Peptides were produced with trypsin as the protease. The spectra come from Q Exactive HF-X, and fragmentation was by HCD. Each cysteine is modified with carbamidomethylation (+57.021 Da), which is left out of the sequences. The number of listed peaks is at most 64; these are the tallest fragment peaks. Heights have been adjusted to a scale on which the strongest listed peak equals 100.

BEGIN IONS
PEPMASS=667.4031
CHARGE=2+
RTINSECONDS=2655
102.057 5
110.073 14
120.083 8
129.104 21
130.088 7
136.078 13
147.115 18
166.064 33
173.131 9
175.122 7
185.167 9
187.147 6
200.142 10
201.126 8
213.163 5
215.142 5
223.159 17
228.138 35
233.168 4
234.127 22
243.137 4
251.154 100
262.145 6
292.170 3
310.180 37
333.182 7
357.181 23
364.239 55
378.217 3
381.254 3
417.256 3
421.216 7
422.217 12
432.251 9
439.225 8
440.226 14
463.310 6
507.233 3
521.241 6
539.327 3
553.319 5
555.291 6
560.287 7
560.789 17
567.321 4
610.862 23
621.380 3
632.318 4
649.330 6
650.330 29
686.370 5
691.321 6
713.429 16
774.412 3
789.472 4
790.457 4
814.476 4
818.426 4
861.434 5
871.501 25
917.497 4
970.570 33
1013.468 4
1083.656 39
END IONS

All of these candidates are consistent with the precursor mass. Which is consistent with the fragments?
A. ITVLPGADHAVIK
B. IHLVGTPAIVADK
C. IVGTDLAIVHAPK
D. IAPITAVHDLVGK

B (IHLVGTPAIVADK). b and y ion matches: 3 for A, 15 for B, 3 for C and 2 for D.

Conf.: 0.99
Peak annotations: b_2+ = 251.154; b_3+ = 364.239; y_11+ = 1083.656; y_10+ = 970.570; y_9+ = 871.501; y_12++ = 610.862; y_1-H2O+ = 129.104; y_1+ = 147.115; a_2+ = 223.159; y_7+ = 713.429; Imm-H = 110.073; y_4+ = 432.251; int(LV-CO) = 185.167; y_3+ = 333.182; y_1-NH3+ = 130.088; b_4+ = 463.310; y_2+ = 262.145; int(LV) = 213.163; y_8+ = 814.476; b_8+ = 789.472; int(PAIVAD) = 567.321; b_6+ = 621.380; int(PAIV) = 381.254